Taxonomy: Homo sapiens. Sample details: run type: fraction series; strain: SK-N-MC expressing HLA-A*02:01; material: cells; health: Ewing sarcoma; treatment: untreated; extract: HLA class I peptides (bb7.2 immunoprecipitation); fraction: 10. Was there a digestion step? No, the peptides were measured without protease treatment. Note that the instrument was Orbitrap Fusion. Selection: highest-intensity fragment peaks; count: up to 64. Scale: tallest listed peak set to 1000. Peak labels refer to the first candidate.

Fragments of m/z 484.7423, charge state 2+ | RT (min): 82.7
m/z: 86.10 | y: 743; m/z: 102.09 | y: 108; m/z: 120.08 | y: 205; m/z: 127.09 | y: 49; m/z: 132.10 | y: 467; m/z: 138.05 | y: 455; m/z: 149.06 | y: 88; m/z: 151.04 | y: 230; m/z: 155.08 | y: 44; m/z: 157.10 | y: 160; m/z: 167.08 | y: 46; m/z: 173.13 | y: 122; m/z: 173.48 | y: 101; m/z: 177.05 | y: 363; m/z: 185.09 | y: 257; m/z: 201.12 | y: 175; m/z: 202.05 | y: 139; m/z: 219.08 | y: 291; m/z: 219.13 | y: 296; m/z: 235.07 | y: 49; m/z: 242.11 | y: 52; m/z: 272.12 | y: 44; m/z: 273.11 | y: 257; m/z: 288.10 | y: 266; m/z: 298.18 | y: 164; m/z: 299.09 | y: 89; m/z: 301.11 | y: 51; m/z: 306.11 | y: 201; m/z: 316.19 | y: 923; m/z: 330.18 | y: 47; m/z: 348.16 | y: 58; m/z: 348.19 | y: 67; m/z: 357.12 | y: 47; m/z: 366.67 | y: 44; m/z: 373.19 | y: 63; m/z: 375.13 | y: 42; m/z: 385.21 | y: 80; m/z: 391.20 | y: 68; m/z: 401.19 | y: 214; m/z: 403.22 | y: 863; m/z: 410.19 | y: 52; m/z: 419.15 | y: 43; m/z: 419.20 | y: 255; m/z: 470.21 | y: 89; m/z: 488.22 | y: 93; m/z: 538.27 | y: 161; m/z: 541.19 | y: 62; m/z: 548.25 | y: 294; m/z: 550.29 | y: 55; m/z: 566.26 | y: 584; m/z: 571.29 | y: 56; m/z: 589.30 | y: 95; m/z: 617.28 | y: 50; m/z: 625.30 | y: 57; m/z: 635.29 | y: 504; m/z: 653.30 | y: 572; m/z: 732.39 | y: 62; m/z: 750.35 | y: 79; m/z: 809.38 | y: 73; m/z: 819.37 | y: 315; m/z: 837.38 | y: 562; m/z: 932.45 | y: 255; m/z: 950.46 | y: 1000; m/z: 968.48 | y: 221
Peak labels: immonium L/I at 86.10 | immonium F at 120.08 | y1 at 132.10 | b2-CH4SO at 155.08 | internal SP-CO at 157.10 | internal SP-H2O at 167.08 | internal SP at 185.09 | y2-H2O at 201.12 | b2 at 219.08 | y2 at 219.13 | internal M(ox)S at 235.07 | b3-CH4SO at 242.11 | internal SPS at 272.12 | b3-H2O at 288.10 | y3-H2O at 298.18 | b3 at 306.11 | y3 at 316.19 | internal SLF-H2O at 330.18 | internal M(ox)SL at 348.16 | internal SLF at 348.19 | y4-H2O at 385.21 | a4 at 391.20 | b4-H2O at 401.19 | y4 at 403.22 | b4 at 419.20 | a5 at 538.27 | b5-H2O at 548.25 | y5 at 550.29 | b5 at 566.26 | b6-CH4SO at 589.30 | a6 at 625.30 | b6-H2O at 635.29 | b6 at 653.30 | y7-H2O at 732.39 | b7 at 750.35 | a8 at 809.38 | b8-H2O at 819.37 | b8 at 837.38 | precursor at 968.48
Candidate: AM(ox)SLFSPSI (confidence 99%)
PTMs: oxidation on M2 | Chemical formula: C43H69N9O14S | Matched intensity: 71% | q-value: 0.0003 | Protein: Mediator of RNA polymerase II transcription subunit 13 (MED13, Q9UHV7) | Residues the ladder does not order: A1-M2